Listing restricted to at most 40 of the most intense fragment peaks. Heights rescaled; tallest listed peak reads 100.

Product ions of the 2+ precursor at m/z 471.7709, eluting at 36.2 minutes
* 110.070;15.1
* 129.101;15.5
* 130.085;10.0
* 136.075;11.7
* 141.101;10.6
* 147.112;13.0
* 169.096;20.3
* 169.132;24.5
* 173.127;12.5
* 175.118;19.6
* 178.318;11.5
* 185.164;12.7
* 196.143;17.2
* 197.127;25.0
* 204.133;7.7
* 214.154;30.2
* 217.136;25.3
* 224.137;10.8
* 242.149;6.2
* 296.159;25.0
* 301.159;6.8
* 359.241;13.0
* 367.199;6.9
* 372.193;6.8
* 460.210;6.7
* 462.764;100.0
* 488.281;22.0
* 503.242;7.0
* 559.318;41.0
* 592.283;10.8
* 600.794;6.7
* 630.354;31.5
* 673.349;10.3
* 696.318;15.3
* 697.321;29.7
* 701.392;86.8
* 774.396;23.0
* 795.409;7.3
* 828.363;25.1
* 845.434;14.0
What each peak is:
| m/z | ion |
|---|---|
| 175.118 | y1 |
| 359.241 | y3 |
| 488.281 | y4 |
| 559.318 | y5 |
| 630.354 | y6 |
| 701.392 | y7 |
| 242.149 | b2 |
| 224.137 | b2-H2O |
| 296.159 | b3-NH3 |
| 367.199 | b4-NH3 |
| 214.154 | a2 |
| 462.764 | precursor-H2O++ |
Candidates:
1. QIAAAEALR: 0.99
Mods: none
Precursor error: -2.3 ppm
Intensity explained: 49%
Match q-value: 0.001

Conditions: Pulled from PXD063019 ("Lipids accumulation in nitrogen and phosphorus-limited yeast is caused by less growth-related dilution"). The study's record names Yarrowia lipolytica and Rhodotorula toruloides. Proteins were proteolysed with trypsin. Fragmentation by HCD.